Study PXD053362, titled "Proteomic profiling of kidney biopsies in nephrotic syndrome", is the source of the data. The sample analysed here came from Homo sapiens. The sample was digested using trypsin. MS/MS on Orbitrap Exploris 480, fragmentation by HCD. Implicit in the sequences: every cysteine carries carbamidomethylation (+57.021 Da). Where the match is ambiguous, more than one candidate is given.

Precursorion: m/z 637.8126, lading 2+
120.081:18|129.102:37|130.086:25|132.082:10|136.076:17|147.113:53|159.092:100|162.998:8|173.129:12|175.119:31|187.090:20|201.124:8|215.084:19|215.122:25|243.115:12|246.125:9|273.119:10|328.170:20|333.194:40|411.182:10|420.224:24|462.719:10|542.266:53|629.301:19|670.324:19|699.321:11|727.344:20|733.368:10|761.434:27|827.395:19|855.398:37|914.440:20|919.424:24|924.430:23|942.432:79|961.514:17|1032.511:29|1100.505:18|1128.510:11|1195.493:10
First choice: none found
Neutral mass: 1273.611 Da